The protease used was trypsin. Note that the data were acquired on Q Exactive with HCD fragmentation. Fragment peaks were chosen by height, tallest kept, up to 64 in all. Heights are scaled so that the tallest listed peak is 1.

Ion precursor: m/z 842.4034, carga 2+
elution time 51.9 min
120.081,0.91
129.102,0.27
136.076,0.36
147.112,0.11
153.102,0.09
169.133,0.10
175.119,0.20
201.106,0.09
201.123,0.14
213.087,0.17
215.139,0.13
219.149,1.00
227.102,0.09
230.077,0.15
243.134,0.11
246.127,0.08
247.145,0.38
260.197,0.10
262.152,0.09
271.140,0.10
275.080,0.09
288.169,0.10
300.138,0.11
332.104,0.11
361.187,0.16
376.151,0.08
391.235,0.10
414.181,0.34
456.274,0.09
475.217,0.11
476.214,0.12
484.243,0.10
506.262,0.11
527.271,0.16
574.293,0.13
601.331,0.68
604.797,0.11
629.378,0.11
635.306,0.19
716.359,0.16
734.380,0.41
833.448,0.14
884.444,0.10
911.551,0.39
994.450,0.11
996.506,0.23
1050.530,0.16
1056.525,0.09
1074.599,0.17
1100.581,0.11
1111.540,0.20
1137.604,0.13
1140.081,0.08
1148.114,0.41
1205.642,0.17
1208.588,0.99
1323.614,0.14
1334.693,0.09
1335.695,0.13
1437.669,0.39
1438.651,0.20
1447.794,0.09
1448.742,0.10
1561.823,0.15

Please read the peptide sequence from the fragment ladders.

The precursor m/z of 842.4034 at charge 2+ translates to a neutral mass of 1682.792 Da.

y series (read from the C-terminus; start 19.018, water plus a proton):
y1 147.112: +128.094 = K
y2 260.197: +113.085 = L/I
y3 391.235: +131.038 = M
y4 506.262: +115.027 = D
y5 635.306: +129.044 = E
y6 734.380: +99.074 = V
y7 833.448: +99.068 = V
y8 996.506: +163.058 = Y
y9 1111.540: +115.034 = D
y10 1208.588: +97.048 = P
y11 1323.614: +115.026 = D
y12 1437.669: +114.055 = N
Final y -> MH+: 246.13 = a mass that would fit F + V

The b-ion series, read from the N-terminus, with a start of 1.007 (one proton):
b2 247.145: +246.138 = a mass that would fit F + V
b3 361.187: +114.042 = N
b4 476.214: +115.027 = D

Partial sequence: (246.138 Da)NDPDYVVEDMLK. Read L as L or I.

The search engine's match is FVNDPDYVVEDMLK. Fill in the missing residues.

246.138 = FV (calculated 246.137)
Peptide mass: 1682.786 Da (calculated).

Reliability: confident, 99%
Identified fragments: 147.112 (y1) | 260.197 (y2) | 391.235 (y3) | 506.262 (y4) | 635.306 (y5) | 734.380 (y6) | 833.448 (y7) | 996.506 (y8) | 1111.540 (y9) | 1208.588 (y10) | 604.797 (y10(2+)) | 1323.614 (y11) | 1437.669 (y12) | 247.145 (b2) | 361.187 (b3) | 476.214 (b4) | 129.102 (y1-18) | 716.359 (y6-18) | 219.149 (a2) | 213.087 (int DP) | 230.077 (int ND) | 376.151 (int PDY) | 475.217 (int PDYV) | 120.081 (immonium F) | 136.076 (immonium Y)